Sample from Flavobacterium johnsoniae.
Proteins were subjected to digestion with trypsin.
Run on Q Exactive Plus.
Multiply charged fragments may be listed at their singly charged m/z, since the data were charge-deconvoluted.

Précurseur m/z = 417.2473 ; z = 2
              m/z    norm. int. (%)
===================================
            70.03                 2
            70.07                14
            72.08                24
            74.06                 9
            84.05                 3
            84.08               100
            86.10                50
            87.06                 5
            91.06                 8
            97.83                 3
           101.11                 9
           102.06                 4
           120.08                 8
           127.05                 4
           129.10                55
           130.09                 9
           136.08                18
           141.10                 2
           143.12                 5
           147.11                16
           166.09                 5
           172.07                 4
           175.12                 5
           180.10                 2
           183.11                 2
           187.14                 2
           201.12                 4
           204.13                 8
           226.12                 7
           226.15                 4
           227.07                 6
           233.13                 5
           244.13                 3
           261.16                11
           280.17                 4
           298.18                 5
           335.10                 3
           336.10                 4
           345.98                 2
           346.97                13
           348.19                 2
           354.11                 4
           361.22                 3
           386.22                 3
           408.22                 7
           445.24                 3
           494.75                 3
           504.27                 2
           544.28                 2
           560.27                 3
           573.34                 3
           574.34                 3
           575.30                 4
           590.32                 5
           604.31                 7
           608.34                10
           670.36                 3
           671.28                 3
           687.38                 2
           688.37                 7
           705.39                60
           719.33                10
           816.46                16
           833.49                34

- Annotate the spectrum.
  * 147.11 = y1
* 261.16 = y2
* 408.22 = y3
* 608.34 = y5
* 705.39 = y6
* 226.15 = b2
* 573.34 = b5
* 687.38 = b6
* 129.10 = y1-H2O
* 130.09 = y1-NH3
* 244.13 = y2-NH3
* 688.37 = y6-NH3
* 670.36 = b6-NH3
* 101.11 = a1
* 833.49 = prec
* 280.17 = int(PSL-H2O)
* 298.18 = int(PSL)
* 348.19 = int(SLF)
* 445.24 = int(PSLF)
* 70.07 = immonium P
* 84.08 = immonium K-NH3
* 86.10 = immonium L/I
* 87.06 = immonium N
* 120.08 = immonium F

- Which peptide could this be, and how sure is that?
  KPSLFNK
P(correct): 0.98

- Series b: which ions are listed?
  b2, b5 and b6.

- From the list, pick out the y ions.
  y1, y2, y3, y5 and y6.

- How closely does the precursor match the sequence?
  Theoretical m/z = 417.2476, thus error = -0.8 ppm.

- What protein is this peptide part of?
  Esterase (BKM63_11815, A0A1J7BSW5), residues 180 to 186; the same sequence is also encoded elsewhere (other genes: 1).